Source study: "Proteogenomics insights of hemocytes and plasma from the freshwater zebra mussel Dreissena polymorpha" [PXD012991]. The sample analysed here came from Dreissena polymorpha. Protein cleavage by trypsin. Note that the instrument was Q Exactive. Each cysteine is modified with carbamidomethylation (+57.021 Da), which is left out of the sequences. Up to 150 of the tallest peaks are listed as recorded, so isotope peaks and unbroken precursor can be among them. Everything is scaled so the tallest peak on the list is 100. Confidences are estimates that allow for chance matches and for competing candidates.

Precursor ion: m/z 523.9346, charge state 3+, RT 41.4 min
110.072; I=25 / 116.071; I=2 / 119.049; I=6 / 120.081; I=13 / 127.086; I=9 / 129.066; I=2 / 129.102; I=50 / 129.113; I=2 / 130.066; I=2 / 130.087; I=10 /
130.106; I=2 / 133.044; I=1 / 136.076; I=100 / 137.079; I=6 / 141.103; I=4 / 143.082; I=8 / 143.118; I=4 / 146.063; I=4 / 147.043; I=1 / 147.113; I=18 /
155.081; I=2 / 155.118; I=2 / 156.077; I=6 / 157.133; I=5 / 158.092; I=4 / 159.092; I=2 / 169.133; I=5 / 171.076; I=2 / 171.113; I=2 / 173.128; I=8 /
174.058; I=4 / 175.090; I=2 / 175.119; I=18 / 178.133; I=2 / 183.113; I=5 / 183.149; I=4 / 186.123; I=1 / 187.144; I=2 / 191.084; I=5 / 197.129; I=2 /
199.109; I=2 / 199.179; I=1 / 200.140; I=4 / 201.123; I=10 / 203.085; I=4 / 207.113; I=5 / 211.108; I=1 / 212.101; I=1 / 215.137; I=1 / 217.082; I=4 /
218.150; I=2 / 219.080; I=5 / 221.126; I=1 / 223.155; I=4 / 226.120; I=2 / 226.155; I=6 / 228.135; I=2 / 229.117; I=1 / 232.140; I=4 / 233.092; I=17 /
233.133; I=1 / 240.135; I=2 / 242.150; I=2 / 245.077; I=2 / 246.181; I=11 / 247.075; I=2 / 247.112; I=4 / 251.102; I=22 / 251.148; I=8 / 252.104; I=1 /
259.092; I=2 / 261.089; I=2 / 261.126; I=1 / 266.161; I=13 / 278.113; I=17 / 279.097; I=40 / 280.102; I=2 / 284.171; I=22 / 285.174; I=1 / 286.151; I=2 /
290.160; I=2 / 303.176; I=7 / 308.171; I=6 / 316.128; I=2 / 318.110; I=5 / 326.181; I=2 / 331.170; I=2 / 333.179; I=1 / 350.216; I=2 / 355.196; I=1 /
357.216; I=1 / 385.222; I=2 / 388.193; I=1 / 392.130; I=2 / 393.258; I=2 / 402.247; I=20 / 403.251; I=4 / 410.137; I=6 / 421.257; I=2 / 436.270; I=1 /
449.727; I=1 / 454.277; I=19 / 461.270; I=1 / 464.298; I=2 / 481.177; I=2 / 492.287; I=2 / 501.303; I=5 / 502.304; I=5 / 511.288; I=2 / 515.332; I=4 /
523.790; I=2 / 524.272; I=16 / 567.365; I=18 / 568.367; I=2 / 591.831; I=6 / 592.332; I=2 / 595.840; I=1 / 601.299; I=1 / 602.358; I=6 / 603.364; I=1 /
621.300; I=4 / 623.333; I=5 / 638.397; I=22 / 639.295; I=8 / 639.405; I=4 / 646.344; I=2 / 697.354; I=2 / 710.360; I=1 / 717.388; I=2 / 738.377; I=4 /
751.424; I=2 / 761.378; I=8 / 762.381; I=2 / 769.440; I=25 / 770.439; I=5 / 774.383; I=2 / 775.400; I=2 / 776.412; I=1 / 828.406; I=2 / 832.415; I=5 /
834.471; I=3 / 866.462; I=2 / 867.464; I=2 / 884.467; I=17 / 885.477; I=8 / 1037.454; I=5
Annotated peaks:
- 110.072: immonium H
- 129.113: immonium R
- 158.092: y1-17
- 175.119: y1
- 223.155: a2
- 232.140: y2
- 251.148: b2
- 286.151: y3-17
- 290.160: b3-18
- 303.176: y3
- 308.171: b3
- 385.222: y4-17
- 402.247: y4
- 403.251: y4 M+1
- 515.332: y5
- 602.358: y6
- 603.364: y6 M+1
- 621.300: b6-18
- 717.388: y7
- 738.377: b7
- 832.415: y8
- 1037.454: b10-18
Peptide call: HLGTTEVDDSIVAGR
Conf.: 99%
Other candidates: -
Modified residues: none
Formula: C65H108N20O25
Theoretical neutral mass: 1568.7794 Da
Error: +1.6 ppm
Explained intensity: 16%
Observed mass: 1568.782 Da